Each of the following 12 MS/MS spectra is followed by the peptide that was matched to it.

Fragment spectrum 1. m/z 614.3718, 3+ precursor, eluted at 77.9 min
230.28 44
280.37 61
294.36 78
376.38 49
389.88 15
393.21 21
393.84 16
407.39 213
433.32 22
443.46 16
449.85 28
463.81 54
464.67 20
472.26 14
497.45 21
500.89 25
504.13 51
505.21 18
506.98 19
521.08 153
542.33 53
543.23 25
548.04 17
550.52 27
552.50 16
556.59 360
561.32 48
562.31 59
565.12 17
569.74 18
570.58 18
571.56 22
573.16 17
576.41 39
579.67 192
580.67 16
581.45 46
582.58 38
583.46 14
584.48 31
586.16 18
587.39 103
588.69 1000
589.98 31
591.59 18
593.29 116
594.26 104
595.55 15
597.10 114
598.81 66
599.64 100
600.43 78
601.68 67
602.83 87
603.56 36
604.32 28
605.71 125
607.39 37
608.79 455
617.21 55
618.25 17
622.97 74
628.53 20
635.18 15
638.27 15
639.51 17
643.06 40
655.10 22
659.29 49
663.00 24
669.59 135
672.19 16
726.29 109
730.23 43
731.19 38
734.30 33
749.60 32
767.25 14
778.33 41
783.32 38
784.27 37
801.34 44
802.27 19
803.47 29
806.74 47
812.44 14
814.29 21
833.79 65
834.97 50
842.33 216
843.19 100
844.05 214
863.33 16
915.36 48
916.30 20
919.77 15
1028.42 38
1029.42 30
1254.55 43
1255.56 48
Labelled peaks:
- 504.13: y4
- 617.21: y5 +I
- 801.34: y7 +AL
- 915.36: y8 +N
- 579.67: y10++ +EL
- 1254.55: y11 +P
- 587.39: b1 +(tmt)-K(tmt)
- 407.39: b3++ +PE
- 521.08: b5++ +LN
- 556.59: b6++ +A
- 669.59: b8++ +LI
- 726.29: b9++ +N
- 608.79: p-H2O+++
- 505.21: y4 13C
- 618.25: y5 13C
- 802.27: y7 13C
- 916.30: y8 13C
Potential peptides: {"(tmt)-K(tmt)PELNALINNTR": "confident"}
Bonds covered: 9 of 11
Protein match: Protein SERAC1 (Serac1, Q3U213)
Protein positions: 514-525

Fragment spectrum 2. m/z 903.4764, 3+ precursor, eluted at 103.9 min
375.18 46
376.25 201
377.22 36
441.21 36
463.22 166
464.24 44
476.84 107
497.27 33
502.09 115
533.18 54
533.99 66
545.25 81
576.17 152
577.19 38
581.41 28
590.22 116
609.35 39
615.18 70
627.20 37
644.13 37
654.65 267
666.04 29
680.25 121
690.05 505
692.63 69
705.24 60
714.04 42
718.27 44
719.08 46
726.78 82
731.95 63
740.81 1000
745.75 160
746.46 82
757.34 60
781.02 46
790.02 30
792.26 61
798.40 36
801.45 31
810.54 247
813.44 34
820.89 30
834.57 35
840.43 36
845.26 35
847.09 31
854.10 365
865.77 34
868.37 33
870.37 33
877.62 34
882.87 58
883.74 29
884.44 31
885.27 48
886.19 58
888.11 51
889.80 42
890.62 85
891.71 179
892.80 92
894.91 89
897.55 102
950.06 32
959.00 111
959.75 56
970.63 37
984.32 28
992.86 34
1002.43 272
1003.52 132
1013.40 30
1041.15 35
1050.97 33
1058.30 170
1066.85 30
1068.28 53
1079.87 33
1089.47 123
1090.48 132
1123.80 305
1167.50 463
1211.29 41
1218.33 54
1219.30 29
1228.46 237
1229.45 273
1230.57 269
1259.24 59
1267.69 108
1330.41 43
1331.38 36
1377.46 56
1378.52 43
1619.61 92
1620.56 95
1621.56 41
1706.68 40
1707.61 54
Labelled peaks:
- 376.25: y1 +K(tmt)
- 463.22: y2 +S
- 576.17: y3 +L
- 705.24: y4 +E
- 792.26: y5 +S
- 1002.43: y7 +PL
- 1089.47: y8 +S
- 545.25: y8++
- 497.27: b3 +(tmt)-GPL
- 757.34: b5 +FL
- 1377.46: b10
- 745.75: b11++ +L
- 1619.61: b12 +E
- 810.54: b12++
- 1706.68: b13 +S
- 854.10: b13++
- 959.00: b15++ +PL
- 1066.85: b17++ +SE
- 1123.80: b18++ +L
- 1167.50: b19++ +S
- 680.25: b10-H2O++
- 897.55: p-H2O+++
- 377.22: y1 13C
- 464.24: y2 13C
- 577.19: y3 13C
- 1003.52: y7 13C
- 1378.52: b10 13C
- 1620.56: b12 13C
Potential peptides: {"(tmt)-GPLFLC(cam)EDSELESPLSELSK(tmt)": "confident"}
Bonds covered: 11 of 19
Protein match: Sorting nexin-19 (Snx19, Q6P4T1)
Protein positions: 367-386

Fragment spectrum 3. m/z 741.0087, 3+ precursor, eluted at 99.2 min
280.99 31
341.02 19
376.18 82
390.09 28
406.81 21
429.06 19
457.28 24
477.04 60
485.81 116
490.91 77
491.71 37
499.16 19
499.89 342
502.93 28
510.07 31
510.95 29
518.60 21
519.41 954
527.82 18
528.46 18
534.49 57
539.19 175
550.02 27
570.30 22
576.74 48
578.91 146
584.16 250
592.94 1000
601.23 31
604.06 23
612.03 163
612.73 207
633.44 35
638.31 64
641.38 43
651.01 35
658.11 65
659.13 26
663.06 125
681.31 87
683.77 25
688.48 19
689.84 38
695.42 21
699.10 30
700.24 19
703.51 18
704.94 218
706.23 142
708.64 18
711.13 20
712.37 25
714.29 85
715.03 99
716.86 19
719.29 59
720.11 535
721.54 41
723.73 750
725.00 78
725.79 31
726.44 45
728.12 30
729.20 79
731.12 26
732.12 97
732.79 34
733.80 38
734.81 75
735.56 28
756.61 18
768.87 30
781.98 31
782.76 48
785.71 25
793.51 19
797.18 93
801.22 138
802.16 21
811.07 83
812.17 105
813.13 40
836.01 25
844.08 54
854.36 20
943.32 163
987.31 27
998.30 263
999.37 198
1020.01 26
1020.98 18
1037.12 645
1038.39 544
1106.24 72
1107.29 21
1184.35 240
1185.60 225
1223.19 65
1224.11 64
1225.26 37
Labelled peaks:
- 390.09: y3 +TNR
- 550.02: y4 +C(cam)
- 651.01: y5 +T
- 811.07: y6 +C(cam)
- 1037.12: y8 +PE
- 519.41: y8++
- 1223.19: y9 +W
- 612.73: y9++
- 704.94: y10++ +W
- 733.80: y11++ +G
- 854.36: y14++ +SGP
- 601.23: b4
- 658.11: b5 +G
- 812.17: b7 +PG
- 998.30: b8 +W
- 499.89: b8++
- 1184.35: b9 +W
- 592.94: b9++
- 706.23: b11++ +PE
- 659.13: b5 13C
- 813.13: b7 13C
- 999.37: b8 13C
Potential peptides: {"(tmt)-LNGSGPGWWPEC(cam)TC(cam)TNR": "confident"}
Bonds covered: 11 of 16
Protein match: Disks large homolog 3 (Dlg3, P70175)
Protein positions: 98-114

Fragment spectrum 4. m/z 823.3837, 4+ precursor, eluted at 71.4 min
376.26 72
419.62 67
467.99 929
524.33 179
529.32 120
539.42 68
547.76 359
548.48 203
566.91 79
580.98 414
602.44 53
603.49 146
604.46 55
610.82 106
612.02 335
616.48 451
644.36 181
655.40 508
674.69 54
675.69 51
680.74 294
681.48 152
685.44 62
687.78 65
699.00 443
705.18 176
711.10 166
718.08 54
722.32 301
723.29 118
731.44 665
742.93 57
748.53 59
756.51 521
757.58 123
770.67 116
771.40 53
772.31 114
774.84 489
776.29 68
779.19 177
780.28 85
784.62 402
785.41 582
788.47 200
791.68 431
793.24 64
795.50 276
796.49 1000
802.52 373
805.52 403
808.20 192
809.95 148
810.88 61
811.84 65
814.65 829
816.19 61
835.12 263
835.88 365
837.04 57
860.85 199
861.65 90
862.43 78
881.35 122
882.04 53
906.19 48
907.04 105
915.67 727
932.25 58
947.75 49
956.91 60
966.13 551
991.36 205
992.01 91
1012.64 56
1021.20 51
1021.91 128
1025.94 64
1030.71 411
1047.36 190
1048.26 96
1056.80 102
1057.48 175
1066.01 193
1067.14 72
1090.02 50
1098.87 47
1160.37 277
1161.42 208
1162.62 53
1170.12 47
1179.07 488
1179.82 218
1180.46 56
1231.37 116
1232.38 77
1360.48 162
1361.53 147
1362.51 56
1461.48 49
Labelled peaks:
- 376.26: y1 +K(tmt)
- 467.99: y6++
- 547.76: y7++ +C(cam)
- 612.02: y8++ +Q
- 655.40: y9++ +S
- 699.00: y10++ +S
- 756.51: y11++ +D
- 835.88: y13++ +TG
- 915.67: y14++ +C(cam)
- 610.82: y14+++
- 966.13: y15++ +T
- 644.36: y15+++
- 1030.71: y16++ +E
- 1066.01: y17++ +A
- 711.10: y17+++
- 529.32: b3 +(tmt)-EAV
- 772.31: b5 +NE
- 932.25: b6 +C(cam)
- 1047.36: b7 +D
- 1160.37: b8 +I
- 1360.48: b10 +AE
- 1461.48: b11 +T
- 991.36: b16++
- 1098.87: b18++ +SQ
- 1179.07: b19++ +C(cam)
- 802.52: b12-H2O++
- 881.35: b14-H2O++
- 1025.94: b17-H2O++
- 1090.02: b18-H2O++
- 1170.12: b19-H2O++
- 1048.26: b7 13C
- 1161.42: b8 13C
- 1361.53: b10 13C
Potential peptides: {"(tmt)-EAVNEC(cam)DIAETC(cam)TGDSSQC(cam)PPNLHK(tmt)": "confident"}
Bonds covered: 16 of 24
Protein match: Disintegrin and metalloproteinase domain-containing protein 11 (Adam11, Q9R1V4)
Protein positions: 509-533

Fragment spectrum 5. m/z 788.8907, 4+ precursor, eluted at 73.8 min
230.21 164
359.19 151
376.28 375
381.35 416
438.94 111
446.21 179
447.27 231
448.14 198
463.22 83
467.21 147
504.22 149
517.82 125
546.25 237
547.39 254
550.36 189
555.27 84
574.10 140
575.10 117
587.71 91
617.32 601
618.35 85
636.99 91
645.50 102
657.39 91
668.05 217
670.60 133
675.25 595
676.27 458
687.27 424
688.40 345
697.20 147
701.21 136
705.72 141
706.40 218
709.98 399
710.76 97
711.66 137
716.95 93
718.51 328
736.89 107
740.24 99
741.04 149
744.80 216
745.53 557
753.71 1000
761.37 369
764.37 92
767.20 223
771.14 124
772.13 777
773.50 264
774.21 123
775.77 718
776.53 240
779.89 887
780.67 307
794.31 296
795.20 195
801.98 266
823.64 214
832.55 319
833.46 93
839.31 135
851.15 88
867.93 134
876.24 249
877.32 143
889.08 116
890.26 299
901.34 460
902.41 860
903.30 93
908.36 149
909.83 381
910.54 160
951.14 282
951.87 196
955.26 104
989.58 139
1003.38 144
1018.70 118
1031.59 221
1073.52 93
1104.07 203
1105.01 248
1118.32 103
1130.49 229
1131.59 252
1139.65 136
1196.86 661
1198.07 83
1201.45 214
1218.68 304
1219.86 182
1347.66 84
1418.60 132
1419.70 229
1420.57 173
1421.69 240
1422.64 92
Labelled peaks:
- 376.28: y1 +K(tmt)
- 504.22: y2 +Q
- 761.37: y4 +PC(cam)
- 381.35: y4++
- 438.94: y5++ +D
- 617.32: y6++ +K(tmt)
- 668.05: y7++ +T
- 718.51: y8++ +T
- 832.55: y10++ +LD
- 867.93: y11++ +A
- 1018.70: y14++ +GDE
- 989.58: b6
- 709.98: b10++
- 745.53: b11++ +A
- 801.98: b12++ +L
- 909.83: b14++ +DT
- 1196.86: b17++ +TK(tmt)D
- 1418.60: b10 or y20++
Potential peptides: {"(tmt)-SWEDNQQGDEALDTTK(tmt)DPC(cam)QK(tmt)": "confident"}
Bonds covered: 12 of 20
Protein match: Testican-2 (Spock2, Q9ER58)
Protein positions: 72-92

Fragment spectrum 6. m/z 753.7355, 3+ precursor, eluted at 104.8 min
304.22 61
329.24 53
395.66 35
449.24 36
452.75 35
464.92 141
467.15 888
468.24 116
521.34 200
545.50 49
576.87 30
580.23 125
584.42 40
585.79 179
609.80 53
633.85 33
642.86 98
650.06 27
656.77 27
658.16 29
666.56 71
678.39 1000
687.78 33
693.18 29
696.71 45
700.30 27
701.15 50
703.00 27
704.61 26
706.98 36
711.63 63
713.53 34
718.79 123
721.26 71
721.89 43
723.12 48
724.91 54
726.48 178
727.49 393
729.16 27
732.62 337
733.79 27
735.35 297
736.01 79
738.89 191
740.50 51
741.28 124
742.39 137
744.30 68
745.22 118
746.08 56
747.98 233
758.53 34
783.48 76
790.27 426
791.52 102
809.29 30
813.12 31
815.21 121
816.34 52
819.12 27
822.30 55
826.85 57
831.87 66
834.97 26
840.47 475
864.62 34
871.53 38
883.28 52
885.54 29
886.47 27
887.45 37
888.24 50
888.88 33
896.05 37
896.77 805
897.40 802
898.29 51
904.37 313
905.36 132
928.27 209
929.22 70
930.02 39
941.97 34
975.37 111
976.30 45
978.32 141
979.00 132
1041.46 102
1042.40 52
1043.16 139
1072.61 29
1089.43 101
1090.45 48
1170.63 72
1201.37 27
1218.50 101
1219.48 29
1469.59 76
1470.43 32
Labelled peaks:
- 467.15: y3 +YER
- 580.23: y4 +I
- 790.27: y6 +PL
- 395.66: y6++
- 904.37: y7 +N
- 975.37: y8 +A
- 1089.43: y9 +N
- 1218.50: y10 +E
- 609.80: y10++
- 329.24: b1 +(tmt)-V
- 815.21: b9
- 464.92: b10++ +L
- 1041.46: b11 +L
- 521.34: b11++
- 1170.63: b12 +E
- 585.79: b12++
- 642.86: b13++ +N
- 678.39: b14++ +A
- 1469.59: b15 +N
- 735.35: b15++
- 840.47: b17++ +PL
- 896.77: b18++ +I
- 978.32: b19++ +Y
- 1043.16: b20++ +E
- 742.39: y13-H2O++
- 741.28: b8-NH3
- 726.48: b15-H2O++
- 928.27: b10 or y19-H2O++
- 747.98: p-H2O+++
- 468.24: y3 13C
- 816.34: b9 13C
- 905.36: y7 13C
- 976.30: y8 13C
- 1042.40: b11 13C
- 1090.45: y9 13C
- 1219.48: y10 13C
- 1470.43: b15 13C
Potential peptides: {"(tmt)-VGGGGSGGGLLENANPLIYER": "confident"}
Bonds covered: 12 of 20
Protein match: Cytosolic iron-sulfur assembly component 2B (Ciao2b, Q9D187)
Protein positions: 2-22

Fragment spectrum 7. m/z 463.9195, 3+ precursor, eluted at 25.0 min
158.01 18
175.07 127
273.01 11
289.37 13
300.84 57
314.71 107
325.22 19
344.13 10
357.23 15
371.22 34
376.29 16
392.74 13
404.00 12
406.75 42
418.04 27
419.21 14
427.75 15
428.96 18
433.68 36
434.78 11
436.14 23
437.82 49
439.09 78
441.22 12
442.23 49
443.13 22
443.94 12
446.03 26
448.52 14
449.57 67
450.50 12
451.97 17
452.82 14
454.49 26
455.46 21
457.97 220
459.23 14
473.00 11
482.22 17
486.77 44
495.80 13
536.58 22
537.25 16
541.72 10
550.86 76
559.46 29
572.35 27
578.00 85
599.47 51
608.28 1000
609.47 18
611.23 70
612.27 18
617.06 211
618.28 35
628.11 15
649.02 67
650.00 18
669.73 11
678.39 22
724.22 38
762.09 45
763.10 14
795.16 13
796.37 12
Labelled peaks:
- 175.07: y1 +R
- 418.04: y3 +QD
- 578.00: y4 +C(cam)
- 649.02: y5 +A
- 762.09: y6 +L
- 446.03: y7++ +E
- 314.71: b3++ +(tmt)-RLE
- 371.22: b4++ +L
- 406.75: b5++ +A
- 486.77: b6++ +C(cam)
- 550.86: b7++ +Q
- 608.28: b8++ +D
- 611.23: b3-NH3
- 457.97: p-H2O+++
- 612.27: b3-NH3 13C
- 650.00: y5 13C
- 763.10: y6 13C
Potential peptides: {"(tmt)-RLELAC(cam)QDR": "confident"}
Bonds covered: 7 of 8
Protein match: BTB/POZ domain-containing protein 8 (Btbd8, D3YUB6)
Protein positions: 1002-1010

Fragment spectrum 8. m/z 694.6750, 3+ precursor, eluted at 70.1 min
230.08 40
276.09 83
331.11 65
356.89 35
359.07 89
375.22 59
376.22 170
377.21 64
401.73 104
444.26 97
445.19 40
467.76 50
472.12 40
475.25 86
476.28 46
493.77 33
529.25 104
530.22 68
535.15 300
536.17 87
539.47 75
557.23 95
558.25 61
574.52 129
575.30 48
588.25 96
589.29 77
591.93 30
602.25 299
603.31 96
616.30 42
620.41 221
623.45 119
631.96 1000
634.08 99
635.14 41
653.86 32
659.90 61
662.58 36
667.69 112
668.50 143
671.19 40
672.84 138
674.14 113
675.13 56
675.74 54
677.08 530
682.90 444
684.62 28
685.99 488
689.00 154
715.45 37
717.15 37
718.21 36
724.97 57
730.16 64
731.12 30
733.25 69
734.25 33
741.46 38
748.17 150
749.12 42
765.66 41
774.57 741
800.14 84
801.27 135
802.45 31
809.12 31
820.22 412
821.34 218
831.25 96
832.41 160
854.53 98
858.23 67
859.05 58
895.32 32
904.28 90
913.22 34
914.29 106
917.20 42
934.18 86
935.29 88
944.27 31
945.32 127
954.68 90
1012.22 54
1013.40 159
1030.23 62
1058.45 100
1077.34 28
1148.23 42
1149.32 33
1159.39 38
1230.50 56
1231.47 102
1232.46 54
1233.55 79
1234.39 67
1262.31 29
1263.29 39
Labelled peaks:
- 276.09: y2 +TR
- 634.08: y5 +VC(cam)V
- 748.17: y6 +N
- 934.18: y7 +W
- 1262.31: y10 +PC(cam)A
- 631.96: y10++
- 331.11: b1 +(tmt)-T
- 733.25: b5
- 820.22: b6 +S
- 1077.34: b8 +PC(cam)
- 667.69: b10++ +AW
- 854.53: b13++ +NVC(cam)
- 904.28: b14++ +V
- 954.68: b15++ +T
- 730.16: y6-H2O
- 945.32: b15-H2O++
- 535.15: b3 or y4
- 774.57: y13++ or b12++
- 635.14: y5 13C
- 731.12: y6-H2O 13C
- 734.25: b5 13C
- 749.12: y6 13C
- 821.34: b6 13C
Potential peptides: {"(tmt)-TFGPTSPC(cam)AWNVC(cam)VTR": "confident"}
Bonds covered: 10 of 15
Protein match: Serine/threonine-protein phosphatase 6 regulatory subunit 2 (Ppp6r2, Q8R3Q2)
Protein positions: 766-781

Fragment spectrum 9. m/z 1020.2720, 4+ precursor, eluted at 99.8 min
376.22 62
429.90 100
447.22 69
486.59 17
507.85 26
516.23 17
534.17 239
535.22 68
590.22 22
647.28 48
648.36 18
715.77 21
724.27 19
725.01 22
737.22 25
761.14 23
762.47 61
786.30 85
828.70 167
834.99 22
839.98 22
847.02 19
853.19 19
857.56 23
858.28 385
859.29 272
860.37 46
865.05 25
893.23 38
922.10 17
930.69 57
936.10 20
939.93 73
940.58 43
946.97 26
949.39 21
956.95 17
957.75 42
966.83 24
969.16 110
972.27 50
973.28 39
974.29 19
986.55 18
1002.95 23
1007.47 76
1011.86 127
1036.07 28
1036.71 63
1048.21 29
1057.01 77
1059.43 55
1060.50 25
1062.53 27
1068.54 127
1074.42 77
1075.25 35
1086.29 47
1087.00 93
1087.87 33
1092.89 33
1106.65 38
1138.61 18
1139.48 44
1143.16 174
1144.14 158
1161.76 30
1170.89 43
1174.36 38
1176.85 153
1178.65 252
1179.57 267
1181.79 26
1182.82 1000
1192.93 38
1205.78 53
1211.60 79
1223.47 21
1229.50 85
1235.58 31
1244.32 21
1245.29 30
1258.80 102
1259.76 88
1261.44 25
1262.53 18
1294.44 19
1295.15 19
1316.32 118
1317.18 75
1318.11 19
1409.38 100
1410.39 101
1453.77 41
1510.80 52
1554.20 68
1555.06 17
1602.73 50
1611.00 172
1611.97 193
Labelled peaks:
- 376.22: y1 +K(tmt)
- 447.22: y2 +A
- 534.17: y3 +S
- 647.28: y4 +I
- 858.28: y6 +PN
- 429.90: y6++
- 1059.43: y8 +SN
- 1174.36: y9 +D
- 1261.44: y10 +S
- 828.70: b11++
- 1087.00: b15++
- 1143.16: b16++ +L
- 1178.65: b17++ +A
- 1258.80: b18++ +C(cam)
- 1316.32: b19++ +D
- 1409.38: b20++ +W
- 1611.00: b24++
- 1410.39: y21-H2O++ or y21-NH3++
- 535.22: y3 13C
- 648.36: y4 13C
- 859.29: y6 13C
- 1060.50: y8 13C
- 1262.53: y10 13C
Potential peptides: {"(tmt)-ATAELIWLNGK(tmt)EEEELAC(cam)DWSDSNPNISAK(tmt)": "confident"}
Bonds covered: 14 of 29
Protein match: Microtubule-actin cross-linking factor 1, isoforms 1/2/3/4 (Macf1, Q9QXZ0)
Protein positions: 689-718

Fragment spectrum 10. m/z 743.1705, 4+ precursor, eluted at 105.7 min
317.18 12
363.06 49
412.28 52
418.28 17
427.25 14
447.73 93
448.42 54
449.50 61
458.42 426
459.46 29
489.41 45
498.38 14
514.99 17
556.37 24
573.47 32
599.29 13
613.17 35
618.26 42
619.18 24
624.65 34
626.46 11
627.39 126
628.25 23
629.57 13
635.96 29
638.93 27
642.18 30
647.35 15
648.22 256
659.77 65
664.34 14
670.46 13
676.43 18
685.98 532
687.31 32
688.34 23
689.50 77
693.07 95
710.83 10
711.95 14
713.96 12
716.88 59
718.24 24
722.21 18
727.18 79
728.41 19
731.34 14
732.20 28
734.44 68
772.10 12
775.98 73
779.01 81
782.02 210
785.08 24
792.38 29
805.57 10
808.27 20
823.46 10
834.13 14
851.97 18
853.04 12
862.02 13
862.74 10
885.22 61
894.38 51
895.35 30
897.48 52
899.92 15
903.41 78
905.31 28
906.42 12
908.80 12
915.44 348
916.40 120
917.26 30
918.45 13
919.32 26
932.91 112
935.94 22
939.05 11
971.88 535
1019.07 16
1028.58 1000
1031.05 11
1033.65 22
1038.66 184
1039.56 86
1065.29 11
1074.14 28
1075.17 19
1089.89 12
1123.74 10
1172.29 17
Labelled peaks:
- 489.41: y5
- 618.26: y6 +E
- 915.44: y9 +PTV
- 458.42: y9++
- 1028.58: y10 +I
- 1038.66: y21++
- 693.07: y21+++
- 1074.14: y22++ +A
- 782.02: y24+++ +PV
- 556.37: b4
- 627.39: b5 +A
- 447.73: b8++ +PVA
- 971.88: b19++
- 897.48: y9-H2O
- 628.25: b5 13C
- 916.40: y9 13C
Potential peptides: {"(tmt)-LAAAAPVAPTAIVTAHADAIPTVEATAAR": "confident"}
Bonds covered: 8 of 28
Protein match: Protein piccolo (Pclo, Q9QYX7)
Protein positions: 2373-2401

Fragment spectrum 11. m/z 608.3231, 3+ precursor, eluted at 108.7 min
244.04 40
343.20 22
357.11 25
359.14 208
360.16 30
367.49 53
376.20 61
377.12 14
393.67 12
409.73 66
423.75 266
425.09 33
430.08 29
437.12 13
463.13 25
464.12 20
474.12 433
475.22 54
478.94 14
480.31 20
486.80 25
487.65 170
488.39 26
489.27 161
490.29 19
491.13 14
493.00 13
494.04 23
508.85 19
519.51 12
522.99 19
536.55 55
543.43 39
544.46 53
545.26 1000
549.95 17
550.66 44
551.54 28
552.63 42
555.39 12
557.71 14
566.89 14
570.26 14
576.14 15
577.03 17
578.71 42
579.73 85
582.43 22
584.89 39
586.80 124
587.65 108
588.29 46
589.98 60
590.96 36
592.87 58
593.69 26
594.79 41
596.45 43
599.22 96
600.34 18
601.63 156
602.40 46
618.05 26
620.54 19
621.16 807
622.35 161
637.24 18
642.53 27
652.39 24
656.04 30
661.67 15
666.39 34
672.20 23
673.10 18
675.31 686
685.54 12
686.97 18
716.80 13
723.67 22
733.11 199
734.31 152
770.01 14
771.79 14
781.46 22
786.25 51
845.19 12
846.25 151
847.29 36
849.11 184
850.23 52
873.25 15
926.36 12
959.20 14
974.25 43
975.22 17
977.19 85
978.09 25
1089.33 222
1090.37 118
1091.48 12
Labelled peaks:
- 359.14: y3 +PSR
- 474.12: y4 +D
- 621.16: y5 +F
- 849.11: y7 +DL
- 425.09: y7++
- 977.19: y8 +Q
- 489.27: y8++
- 343.20: b1 +(tmt)-L
- 618.05: b3 +FQ
- 846.25: b5 +DL
- 423.75: b5++
- 974.25: b6 +Q
- 487.65: b6++
- 1089.33: b7 +D
- 545.26: b7++
- 601.63: b8++ +L
- 675.31: b9++ +F
- 244.04: y2-H2O
- 733.11: b4 or b10++
- 360.16: y3 13C
- 475.22: y4 13C
- 622.35: y5 13C
- 847.29: b5 13C
- 850.23: y7 13C
- 975.22: b6 13C
- 978.09: y8 13C
Potential peptides: {"(tmt)-LFQDLQDLFDPSR": "confident"}
Bonds covered: 8 of 12
Protein match: Rap guanine nucleotide exchange factor 2 (Rapgef2, Q8CHG7)
Protein positions: 836-848

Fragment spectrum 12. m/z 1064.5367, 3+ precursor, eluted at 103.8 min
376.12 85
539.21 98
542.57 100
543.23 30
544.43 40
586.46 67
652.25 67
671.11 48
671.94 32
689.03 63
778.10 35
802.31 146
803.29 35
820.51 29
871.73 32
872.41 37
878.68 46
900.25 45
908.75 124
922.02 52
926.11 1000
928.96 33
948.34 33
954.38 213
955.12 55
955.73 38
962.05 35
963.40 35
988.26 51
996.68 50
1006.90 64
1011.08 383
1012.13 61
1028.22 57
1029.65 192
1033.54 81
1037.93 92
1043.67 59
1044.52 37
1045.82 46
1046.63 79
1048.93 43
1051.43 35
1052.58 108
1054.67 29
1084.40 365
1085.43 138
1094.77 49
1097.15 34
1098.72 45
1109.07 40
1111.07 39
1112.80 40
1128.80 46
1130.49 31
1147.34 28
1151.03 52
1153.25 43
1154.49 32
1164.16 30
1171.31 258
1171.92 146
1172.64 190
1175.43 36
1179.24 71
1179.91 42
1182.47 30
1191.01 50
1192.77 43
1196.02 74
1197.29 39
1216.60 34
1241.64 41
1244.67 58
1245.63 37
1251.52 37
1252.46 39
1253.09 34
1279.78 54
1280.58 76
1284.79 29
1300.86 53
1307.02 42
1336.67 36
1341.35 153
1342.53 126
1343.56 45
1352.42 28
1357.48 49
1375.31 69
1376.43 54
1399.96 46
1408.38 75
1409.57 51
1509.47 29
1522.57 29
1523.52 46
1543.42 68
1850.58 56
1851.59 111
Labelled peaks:
- 376.12: y1 +K(tmt)
- 539.21: y2 +Y
- 652.25: y3 +L
- 872.41: y5 +GY
- 1084.40: y7 +PD
- 542.57: y7++
- 1171.31: y8 +S
- 1341.35: y10 +GL
- 908.75: y14++
- 1006.90: y16++ +PV
- 802.31: b6
- 1522.57: b12
- 1850.58: b15 +DNV
- 926.11: b15++
- 954.38: b16++ +G
- 1011.08: b17++ +L
- 1357.48: b11-H2O
- 803.29: b6 13C
- 1085.43: y7 13C
- 1342.53: y10 13C
Potential peptides: {"(tmt)-AMSAVLC(cam)C(cam)GPVFDNVGLSPDGYLYK(tmt)": "confident"}
Bonds covered: 12 of 24
Protein match: Protein furry homolog (Fry, E9Q8I9)
Protein positions: 1161-1185

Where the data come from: Organism: Mus musculus. Lysates acetone precipitated, reduced, alkylated, trypsin digested, TMT labelled and mixed, high pH reversed-phase fractionated into 24 concatenated fractions; nanoLC C18 on Orbitrap Fusion Lumos in SPS-MS3 mode. Enzymatic digestion was performed using trypsin. The technique used to fragment the peptides was CID. Low-resolution MS/MS; allow 0.5 m/z on fragment masses.